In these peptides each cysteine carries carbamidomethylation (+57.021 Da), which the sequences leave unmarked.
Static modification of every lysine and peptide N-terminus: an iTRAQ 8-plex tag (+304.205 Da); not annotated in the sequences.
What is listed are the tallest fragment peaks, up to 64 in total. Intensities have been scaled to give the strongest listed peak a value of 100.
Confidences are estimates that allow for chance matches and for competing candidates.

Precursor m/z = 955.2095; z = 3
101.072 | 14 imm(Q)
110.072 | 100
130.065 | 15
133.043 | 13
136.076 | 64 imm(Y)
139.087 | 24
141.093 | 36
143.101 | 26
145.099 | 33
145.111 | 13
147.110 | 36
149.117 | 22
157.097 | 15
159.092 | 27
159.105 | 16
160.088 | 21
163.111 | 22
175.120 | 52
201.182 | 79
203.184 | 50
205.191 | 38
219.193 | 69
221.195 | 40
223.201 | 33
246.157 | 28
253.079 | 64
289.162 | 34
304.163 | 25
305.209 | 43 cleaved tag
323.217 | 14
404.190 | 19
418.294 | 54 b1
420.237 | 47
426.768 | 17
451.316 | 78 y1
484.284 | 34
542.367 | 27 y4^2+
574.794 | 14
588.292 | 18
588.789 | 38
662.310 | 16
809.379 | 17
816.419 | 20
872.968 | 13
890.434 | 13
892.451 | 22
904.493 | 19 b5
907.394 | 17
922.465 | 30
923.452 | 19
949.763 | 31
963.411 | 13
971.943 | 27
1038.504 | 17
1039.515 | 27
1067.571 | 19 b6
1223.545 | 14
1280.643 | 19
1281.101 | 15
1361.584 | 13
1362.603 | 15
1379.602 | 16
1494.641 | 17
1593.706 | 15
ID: LLEDEYLEEQVDSIKK
Confidence in the match: 90%
Other possibilities: none found
Monoisotopic mass: 2862.5994 Da | Matched intensity: 17% | Cleavages seen: 5 of 15 | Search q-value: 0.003 | Precursor neutral mass: 2862.607 Da | Order not fixed by the main ion series: L2-E5, L7-D12, S13-K15

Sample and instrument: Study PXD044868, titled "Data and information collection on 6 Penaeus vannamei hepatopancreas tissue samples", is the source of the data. Sample organism: Penaeus vannamei. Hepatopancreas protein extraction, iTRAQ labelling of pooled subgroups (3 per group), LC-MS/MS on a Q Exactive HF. Conditions of this sample: material: hepatopancreas; treatment: white spot syndrome virus infection; time: 12 h post infection. Enzymatic digestion was performed using trypsin. Analysis was carried out on Q Exactive HF.